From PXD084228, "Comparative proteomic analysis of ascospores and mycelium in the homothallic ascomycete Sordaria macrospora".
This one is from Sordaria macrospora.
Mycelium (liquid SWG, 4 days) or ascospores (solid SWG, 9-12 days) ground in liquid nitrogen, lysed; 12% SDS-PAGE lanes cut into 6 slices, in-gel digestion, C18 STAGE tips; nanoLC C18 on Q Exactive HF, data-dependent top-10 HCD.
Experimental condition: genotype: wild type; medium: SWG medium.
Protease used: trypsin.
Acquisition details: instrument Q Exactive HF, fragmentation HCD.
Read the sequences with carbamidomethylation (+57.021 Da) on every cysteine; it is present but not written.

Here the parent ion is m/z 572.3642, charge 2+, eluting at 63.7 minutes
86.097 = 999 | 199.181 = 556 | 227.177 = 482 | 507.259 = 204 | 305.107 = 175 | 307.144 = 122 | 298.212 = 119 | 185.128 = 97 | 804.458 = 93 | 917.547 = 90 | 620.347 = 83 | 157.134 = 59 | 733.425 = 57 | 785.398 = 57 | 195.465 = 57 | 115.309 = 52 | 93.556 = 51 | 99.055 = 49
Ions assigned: 307.144 (y2 +CK), 507.259 (y4 +SL), 620.347 (y5 +I), 733.425 (y6 +I), 804.458 (y7 +A), 917.547 (y8 +I), 227.177 (b2 +IL), 199.181 (a2), 157.134 (internal IA-28), 185.128 (internal IA), 298.212 (internal LIA), 86.097 (immonium L/I)
Best candidate: ILIAIISLCK - confident
Modified residues: only the fixed ones | Elemental formula: C53H98N12O13S | Matched intensity: 87% | Cleavages seen: 6 of 9 | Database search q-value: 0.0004 | Protein: PCI domain-containing protein (SMACR_04308, A0A8S9A2G9) | Protein positions: 57-66 | Protein's organism: Sordaria macrospora | Order not fixed by the main ion series: S7-L8, C9-K10